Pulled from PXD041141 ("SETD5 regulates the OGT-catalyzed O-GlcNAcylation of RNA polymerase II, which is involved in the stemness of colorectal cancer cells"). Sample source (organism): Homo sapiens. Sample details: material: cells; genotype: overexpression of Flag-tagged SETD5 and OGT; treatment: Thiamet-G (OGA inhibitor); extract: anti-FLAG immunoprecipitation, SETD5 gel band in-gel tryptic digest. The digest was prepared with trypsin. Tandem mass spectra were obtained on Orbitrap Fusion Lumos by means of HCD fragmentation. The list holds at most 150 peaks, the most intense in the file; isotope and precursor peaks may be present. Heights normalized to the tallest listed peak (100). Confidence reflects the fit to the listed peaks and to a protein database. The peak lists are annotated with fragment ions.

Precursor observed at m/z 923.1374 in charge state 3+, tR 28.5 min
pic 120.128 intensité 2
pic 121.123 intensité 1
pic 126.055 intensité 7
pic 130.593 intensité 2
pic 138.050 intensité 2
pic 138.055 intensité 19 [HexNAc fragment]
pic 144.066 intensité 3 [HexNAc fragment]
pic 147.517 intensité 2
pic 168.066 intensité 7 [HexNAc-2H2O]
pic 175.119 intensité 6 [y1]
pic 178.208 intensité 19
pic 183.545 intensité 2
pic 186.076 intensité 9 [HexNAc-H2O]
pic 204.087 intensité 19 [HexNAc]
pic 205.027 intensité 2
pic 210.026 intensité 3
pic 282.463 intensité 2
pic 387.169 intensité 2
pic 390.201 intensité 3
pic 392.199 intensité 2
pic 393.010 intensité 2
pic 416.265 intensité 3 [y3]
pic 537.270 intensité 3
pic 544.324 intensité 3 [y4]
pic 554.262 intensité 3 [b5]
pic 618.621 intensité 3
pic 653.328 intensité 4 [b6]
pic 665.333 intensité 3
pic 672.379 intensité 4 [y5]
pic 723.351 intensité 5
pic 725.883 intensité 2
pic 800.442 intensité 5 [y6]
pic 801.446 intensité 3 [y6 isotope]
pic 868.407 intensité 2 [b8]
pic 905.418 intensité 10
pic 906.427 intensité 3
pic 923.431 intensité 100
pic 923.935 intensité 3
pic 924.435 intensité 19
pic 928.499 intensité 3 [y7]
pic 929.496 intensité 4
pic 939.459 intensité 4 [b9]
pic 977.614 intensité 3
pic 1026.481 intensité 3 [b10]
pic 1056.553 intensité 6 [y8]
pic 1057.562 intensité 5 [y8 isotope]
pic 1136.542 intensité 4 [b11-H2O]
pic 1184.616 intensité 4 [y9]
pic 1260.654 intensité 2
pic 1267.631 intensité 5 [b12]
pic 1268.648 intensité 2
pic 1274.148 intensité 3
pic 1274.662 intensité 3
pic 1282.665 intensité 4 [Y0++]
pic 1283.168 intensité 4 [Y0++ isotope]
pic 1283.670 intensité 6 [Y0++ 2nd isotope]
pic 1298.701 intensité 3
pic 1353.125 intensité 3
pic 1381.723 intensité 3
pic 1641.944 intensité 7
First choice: SSHLEVSQASQLLQQQQQQQLR and O-linked sugar of composition HexNAc1 (+203.079 Da), position not fixed by the fragments (fairly high)
Observed mass: 2766.390 Da